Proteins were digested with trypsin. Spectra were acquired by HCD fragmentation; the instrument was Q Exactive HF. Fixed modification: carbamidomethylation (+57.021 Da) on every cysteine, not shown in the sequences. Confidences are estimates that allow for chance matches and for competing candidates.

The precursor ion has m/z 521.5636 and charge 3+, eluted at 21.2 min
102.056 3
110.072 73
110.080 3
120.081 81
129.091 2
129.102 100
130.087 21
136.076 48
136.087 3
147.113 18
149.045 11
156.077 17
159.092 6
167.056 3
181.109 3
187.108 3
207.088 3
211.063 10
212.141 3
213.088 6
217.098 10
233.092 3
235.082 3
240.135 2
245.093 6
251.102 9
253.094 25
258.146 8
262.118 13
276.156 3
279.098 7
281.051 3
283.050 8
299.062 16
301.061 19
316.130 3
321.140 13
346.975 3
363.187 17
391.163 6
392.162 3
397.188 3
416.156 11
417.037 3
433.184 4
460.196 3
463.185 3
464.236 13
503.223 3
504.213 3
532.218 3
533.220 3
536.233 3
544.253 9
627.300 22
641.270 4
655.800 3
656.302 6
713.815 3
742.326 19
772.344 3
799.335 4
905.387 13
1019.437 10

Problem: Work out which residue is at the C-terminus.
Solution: Lysine [K].

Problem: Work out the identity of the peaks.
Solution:
102.056 imm(E)
110.072 imm(H)
129.102 y1-H2O
130.087 y1-NH3
136.076 imm(Y)
147.113 y1
235.082 b2-H2O
251.102 int N[+0.9840]Y-CO
253.094 b2
258.146 y2-H2O
276.156 y2
279.098 int N[+0.9840]Y
321.140 b5-NH3++
363.187 y3
416.156 b3
464.236 y4
544.253 b4
627.300 y5
641.270 b5-NH3
655.800 y10++
742.326 y6
905.387 y7
1019.437 y8

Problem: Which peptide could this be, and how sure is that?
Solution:
  HN[+0.9840]YKNYDYTSEK (near certain, 98%)

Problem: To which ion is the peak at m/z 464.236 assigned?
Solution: The ion y4 accounts for m/z 464.236: the last 4 residues (TSEK), charge 1+.